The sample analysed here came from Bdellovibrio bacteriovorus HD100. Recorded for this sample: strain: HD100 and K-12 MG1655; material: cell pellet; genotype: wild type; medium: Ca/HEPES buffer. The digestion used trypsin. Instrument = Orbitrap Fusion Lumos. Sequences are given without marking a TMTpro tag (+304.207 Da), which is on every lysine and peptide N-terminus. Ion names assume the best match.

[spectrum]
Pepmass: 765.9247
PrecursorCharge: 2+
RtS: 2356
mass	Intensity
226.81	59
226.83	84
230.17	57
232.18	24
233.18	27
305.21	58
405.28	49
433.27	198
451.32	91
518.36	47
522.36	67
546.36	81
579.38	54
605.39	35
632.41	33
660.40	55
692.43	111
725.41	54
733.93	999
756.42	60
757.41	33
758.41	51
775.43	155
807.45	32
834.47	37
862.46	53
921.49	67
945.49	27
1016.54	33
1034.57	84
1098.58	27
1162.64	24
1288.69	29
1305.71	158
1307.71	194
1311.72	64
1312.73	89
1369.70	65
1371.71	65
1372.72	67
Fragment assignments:
451.32	y_1+ +K
522.36	y_2+ +A
756.42	y_4+ +SM(ox)
1098.58	y_7+ +IND
433.27	b_1+ +Q
546.36	b_2+ +I
660.40	b_3+ +N
775.43	b_4+ +D
862.46	b_5+ +S
605.39	y_3-CH4SO+
692.43	y_4-CH4SO+
807.45	y_5-CH4SO+
921.49	y_6-CH4SO+
1034.57	y_7-CH4SO+
945.49	b_6-CH4SO+
1016.54	b_7-CH4SO+
405.28	a_1+
518.36	a_2+
632.41	a_3+
834.47	a_5+
733.93	parent-CH4SO++
757.41	parent-NH3++
305.21	cleaved tag
Sequence: QINDSM(ox)AK
How sure: near certain
Calculated mass: 1529.8369 Da | Observed mass: 1529.835 Da | Order not shown by the fragments: none